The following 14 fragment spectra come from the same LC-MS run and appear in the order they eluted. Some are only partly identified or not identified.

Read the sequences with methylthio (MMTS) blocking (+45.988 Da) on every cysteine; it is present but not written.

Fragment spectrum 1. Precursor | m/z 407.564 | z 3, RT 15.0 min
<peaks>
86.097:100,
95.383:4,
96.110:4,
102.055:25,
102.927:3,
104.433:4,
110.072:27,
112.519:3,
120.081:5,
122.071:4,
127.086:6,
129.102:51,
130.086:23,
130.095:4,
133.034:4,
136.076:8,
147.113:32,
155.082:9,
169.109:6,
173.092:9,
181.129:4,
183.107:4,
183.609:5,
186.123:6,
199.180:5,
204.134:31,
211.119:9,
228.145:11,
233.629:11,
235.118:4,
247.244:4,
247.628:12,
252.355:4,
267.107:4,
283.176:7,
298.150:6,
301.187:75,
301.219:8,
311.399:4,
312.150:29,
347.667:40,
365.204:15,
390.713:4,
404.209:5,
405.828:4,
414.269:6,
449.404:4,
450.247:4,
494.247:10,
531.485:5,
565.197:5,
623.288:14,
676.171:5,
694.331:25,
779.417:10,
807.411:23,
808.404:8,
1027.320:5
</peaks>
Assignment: no peptide assigned

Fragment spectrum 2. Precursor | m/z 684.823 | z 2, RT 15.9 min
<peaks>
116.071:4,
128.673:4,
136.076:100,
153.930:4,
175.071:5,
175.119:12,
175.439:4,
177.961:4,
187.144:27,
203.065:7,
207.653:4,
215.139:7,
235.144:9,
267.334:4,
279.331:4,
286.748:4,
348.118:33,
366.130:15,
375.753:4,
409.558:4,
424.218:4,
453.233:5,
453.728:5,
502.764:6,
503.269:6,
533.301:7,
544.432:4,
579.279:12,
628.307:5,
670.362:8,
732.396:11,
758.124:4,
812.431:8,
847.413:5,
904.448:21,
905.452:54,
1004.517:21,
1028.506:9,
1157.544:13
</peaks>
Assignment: unassigned

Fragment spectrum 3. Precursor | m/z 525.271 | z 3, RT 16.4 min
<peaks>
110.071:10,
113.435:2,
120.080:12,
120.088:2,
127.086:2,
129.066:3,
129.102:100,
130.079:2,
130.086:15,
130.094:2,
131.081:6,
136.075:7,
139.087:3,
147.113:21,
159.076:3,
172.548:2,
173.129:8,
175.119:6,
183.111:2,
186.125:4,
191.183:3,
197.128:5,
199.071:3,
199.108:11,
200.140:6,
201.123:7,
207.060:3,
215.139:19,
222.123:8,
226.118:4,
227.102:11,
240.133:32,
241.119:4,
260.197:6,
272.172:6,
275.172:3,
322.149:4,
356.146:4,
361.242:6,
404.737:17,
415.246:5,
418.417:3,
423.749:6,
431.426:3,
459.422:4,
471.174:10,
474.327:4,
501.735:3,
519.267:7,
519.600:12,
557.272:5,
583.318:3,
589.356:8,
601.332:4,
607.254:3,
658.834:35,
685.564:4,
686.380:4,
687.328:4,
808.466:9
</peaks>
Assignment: EKPEEDEKDITLK
How sure: confident
Formula: C67H112N16O27
Cleavages seen: 7 of 12
Protein match: LOW QUALITY PROTEIN: titin-like (LOC103510529, A0A3Q0IVQ8)
Protein positions: 1938-1950
Fragment annotation: 129.102 [y(1)-H2O] | 658.834 [y(11)++] | 240.133 [b(2)-H2O] | 147.113 [y(1)] | 130.086 [y(1)-NH3] | 519.600 [parent-NH3+++] | 471.174 [internal PEED] | 589.356 [y(5)] | 519.267 [parent-H2O+++] | 260.197 [y(2)] | 361.242 [y(3)] | 423.749 [y(7)++] | 356.146 [b(6)-NH3++] | 474.327 [y(4)] | 241.119 [b(2)-NH3]

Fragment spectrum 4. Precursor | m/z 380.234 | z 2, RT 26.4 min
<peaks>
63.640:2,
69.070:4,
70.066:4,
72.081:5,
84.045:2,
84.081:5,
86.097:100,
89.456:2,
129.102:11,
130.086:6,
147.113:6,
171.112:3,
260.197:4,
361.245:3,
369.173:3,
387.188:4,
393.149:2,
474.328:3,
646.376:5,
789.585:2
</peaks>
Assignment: IGDLTIK
How sure: probable
Formula: C34H62N8O11
Cleavages seen: 6 of 6
Protein match: Phenoloxidase 1-like (LOC103508125, A0A1S3CZ88)
Fragment annotation: 86.097 [immonium L/I] | 129.102 [y(1)-H2O] | 147.113 [y(1)] | 130.086 [y(1)-NH3] | 646.376 [y(6)] | 84.081 [immonium K-NH3] | 387.188 [internal GDLT] | 260.197 [y(2)] | 474.328 [y(4)] | 171.112 [b(2)] | 361.245 [y(3)]

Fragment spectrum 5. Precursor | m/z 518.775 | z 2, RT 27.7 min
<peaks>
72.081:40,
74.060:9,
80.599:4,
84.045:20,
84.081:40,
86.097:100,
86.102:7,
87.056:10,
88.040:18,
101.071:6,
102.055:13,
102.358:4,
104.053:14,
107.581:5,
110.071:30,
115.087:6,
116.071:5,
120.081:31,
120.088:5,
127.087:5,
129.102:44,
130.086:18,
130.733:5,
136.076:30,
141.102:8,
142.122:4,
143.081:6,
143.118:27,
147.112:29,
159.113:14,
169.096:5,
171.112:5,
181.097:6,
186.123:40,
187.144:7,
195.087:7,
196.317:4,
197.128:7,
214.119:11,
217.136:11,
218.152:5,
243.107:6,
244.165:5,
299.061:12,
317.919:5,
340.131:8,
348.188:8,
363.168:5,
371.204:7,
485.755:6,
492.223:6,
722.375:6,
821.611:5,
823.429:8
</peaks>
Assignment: NVTFNISNK
How sure: possible
Fragment annotation: 86.097 [immonium L/I] | 129.102 [y(1)-H2O] | 186.123 [a(2)] | 84.081 [immonium K-NH3] | 72.081 [immonium V] | 120.081 [immonium F] | 147.112 [y(1)] | 130.086 [y(1)-NH3] | 214.119 [b(2)] | 87.056 [a(1)] | 74.060 [immonium T] | 823.429 [y(7)] | 348.188 [y(3)] | 722.375 [y(6)] | 363.168 [internal TFN]

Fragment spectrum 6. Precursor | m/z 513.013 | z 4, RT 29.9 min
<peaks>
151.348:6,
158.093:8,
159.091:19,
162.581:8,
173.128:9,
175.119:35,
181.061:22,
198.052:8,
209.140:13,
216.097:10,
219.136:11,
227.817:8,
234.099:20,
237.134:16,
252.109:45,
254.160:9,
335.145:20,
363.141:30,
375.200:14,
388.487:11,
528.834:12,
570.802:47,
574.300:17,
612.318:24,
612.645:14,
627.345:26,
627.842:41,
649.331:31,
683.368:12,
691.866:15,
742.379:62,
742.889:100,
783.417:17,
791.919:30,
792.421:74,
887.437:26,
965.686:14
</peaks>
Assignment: unidentified

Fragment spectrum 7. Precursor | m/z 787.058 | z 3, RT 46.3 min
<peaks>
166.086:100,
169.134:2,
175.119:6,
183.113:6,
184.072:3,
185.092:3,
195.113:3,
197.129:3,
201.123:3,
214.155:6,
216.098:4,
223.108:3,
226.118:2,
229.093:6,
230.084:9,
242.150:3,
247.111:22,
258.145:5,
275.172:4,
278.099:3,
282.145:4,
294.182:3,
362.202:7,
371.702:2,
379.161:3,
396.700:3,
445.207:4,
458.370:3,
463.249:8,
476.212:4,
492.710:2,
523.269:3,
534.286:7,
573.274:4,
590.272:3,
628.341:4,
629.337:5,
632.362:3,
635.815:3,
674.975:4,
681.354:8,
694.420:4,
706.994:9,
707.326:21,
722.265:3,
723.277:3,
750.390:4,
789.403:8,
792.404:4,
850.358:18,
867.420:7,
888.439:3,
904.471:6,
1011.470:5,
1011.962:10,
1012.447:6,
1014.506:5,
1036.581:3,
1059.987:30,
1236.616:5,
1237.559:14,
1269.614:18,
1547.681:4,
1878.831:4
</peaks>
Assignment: no reliable match

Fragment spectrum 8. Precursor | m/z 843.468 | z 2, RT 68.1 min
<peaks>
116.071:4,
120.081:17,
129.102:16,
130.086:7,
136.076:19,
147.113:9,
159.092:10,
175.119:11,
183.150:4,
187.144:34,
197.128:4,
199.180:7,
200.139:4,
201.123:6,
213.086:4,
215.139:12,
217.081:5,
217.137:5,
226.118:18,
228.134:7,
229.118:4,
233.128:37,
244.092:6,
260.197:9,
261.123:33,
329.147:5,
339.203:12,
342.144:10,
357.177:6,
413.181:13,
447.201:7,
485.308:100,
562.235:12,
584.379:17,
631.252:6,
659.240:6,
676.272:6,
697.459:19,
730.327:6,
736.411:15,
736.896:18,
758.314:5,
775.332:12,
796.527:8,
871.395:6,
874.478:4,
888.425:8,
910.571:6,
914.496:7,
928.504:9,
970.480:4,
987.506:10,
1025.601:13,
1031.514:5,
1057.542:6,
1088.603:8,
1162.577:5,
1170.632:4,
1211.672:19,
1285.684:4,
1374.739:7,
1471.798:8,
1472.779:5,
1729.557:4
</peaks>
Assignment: no reliable match

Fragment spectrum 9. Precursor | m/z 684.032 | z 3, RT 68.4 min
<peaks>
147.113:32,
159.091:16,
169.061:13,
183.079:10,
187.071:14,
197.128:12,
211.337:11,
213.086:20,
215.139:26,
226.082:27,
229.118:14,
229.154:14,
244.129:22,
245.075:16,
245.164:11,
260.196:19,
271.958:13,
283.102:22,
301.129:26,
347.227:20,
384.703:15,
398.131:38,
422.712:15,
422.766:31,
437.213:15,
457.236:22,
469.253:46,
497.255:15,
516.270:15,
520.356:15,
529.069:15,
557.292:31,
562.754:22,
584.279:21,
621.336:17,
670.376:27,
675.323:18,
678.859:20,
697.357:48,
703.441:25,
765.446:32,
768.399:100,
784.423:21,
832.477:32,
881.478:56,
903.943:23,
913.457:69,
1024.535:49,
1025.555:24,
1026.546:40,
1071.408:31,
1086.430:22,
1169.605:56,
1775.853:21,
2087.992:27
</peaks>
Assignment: no reliable match

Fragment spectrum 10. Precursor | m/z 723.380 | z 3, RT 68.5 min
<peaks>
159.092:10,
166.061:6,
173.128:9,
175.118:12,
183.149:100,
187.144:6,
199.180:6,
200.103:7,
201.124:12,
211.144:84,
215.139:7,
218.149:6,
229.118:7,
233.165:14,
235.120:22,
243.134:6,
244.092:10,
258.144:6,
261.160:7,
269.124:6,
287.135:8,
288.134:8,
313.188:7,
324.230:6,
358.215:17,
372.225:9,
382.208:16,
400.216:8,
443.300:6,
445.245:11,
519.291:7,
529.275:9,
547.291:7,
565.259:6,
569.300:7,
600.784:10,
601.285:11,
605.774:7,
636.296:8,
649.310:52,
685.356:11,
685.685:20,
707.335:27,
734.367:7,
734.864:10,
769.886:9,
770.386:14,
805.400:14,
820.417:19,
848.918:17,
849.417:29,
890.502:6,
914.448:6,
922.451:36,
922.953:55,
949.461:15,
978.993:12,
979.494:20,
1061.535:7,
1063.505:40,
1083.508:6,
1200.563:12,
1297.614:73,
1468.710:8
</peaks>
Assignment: unknown
Part of the spectrum fits: IPIFSAAGLPHNEIAAQICR, 3+, precursor 723.04. Ions: 175.118 [y(1)] | 211.144 [b(2)] | 324.230 [b(3)] | 565.259 [y(4)] | 636.296 [y(5)] | 707.335 [y(6)] | 820.417 [y(7)] | 949.461 [y(8)] | 1063.505 [y(9)] | 1200.563 [y(10)] | 1297.614 [y(11)]

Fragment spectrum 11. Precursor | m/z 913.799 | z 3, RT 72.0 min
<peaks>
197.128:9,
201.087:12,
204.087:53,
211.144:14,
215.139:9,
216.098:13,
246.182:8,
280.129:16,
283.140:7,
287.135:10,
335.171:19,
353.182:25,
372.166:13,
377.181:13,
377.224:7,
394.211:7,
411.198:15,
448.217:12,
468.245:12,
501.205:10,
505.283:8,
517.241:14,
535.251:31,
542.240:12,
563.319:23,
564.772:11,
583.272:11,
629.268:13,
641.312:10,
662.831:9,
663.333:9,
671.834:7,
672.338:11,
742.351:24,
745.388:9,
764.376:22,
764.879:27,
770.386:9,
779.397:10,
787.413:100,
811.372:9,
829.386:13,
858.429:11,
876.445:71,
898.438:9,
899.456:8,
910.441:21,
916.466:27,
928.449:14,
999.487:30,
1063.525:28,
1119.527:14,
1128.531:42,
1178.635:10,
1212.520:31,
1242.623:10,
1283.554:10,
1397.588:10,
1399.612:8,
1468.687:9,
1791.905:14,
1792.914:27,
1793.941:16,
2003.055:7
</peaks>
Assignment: none found
Part of the spectrum fits: AYHEQLSVAEITNACFEPANQMVK, 3+, precursor 913.76. Ions: 246.182 [y(2)] | 372.166 [b(3)] | 377.224 [y(3)] | 505.283 [y(4)] | 629.268 [b(5)] | 742.351 [b(6)] | 787.413 [y(7)] | 829.386 [b(7)] | 928.449 [b(8)] | 999.487 [b(9)] | 1063.525 [y(9)] | 1128.531 [b(10)] | 1212.520 [y(10)] | 1283.554 [y(11)]

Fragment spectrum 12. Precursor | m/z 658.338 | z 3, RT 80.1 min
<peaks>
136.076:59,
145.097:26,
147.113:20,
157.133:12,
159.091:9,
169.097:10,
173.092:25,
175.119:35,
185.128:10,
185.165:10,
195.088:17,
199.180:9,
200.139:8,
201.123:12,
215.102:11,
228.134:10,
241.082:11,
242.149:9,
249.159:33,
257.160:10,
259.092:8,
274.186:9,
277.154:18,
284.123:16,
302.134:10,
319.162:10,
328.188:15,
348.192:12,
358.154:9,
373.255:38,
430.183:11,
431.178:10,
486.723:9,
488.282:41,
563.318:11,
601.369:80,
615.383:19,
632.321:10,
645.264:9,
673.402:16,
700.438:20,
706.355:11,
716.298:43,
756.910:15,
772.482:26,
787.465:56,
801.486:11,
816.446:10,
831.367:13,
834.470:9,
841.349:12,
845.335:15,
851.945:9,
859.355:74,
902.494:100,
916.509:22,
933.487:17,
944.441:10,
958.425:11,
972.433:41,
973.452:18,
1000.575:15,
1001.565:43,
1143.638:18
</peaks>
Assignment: no confident match

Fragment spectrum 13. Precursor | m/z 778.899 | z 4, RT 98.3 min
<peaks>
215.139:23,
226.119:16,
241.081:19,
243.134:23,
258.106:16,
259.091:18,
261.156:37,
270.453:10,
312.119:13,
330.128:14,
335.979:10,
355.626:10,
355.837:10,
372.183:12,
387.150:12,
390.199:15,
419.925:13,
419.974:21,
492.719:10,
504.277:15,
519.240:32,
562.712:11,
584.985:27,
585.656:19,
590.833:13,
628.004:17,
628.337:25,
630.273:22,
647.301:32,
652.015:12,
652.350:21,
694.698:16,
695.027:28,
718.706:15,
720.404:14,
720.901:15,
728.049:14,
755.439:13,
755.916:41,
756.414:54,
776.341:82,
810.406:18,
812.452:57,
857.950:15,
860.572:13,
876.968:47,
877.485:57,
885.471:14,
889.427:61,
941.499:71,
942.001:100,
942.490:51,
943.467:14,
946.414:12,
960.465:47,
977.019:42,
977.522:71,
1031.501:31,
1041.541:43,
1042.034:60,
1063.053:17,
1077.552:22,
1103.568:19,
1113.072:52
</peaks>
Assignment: no peptide assigned

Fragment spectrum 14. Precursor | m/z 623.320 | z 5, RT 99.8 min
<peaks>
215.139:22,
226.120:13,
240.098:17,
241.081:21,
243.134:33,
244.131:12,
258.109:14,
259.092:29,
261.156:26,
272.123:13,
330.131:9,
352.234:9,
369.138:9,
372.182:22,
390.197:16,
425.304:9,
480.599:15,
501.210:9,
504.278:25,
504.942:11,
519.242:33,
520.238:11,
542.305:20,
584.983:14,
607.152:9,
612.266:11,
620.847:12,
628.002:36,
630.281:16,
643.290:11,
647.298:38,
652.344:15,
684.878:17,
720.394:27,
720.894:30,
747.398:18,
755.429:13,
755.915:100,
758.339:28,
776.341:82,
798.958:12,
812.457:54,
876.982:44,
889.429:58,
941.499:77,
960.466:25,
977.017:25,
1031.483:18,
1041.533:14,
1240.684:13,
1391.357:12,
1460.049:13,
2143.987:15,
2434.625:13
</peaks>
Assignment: none found

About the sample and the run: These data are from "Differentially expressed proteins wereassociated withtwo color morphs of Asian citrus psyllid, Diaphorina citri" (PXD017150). The sample was prepared from Diaphorina citri. Whole psyllids cryoground, TCA/acetone precipitation, urea/TEAB resuspension, DTT reduction, MMTS alkylation, trypsin digestion, MCX SPE cleanup; LC-MS/MS on a Q Exactive. Digestion was done with trypsin. The instrument was Q Exactive.